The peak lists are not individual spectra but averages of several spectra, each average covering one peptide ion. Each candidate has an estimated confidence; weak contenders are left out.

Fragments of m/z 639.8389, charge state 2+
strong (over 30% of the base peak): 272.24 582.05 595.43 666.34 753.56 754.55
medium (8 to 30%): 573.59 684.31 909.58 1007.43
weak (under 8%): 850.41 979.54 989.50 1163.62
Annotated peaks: y2 +PK(me2) = 272.24 | y5 +PLI = 595.43 | y6 +A = 666.34 | y7 +S = 753.56 | y9 +GV = 909.58 | y11 +SS(ph) = 1163.62 | y11^2 = 582.05 | b7 = 684.31 | b10 +PLI = 1007.43 | y11-H2O^2 = 573.59 | b10-H2O = 989.50 | a10 = 979.54 | y7 13C = 754.55
Peptide: (me2)-SSS(ph)GVSAPLIPK(me2) - about even, 40% / (me2)-SS(ph)SGVSAPLIPK(me2) - less likely, 30% / (me2)-S(ph)SSGVSAPLIPK(me2) - less likely, 15% / (me2)-SSSGVS(ph)APLIPK(me2) - less likely, 10%
Positional isomers that this scan does not fully resolve.
From protein: Copper transporter 5 (COPT5, Q93VM8)

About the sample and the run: Sample from Arabidopsis thaliana. Note that fragmentation was by CID. The fragment scans are low resolution (about ±0.5 m/z).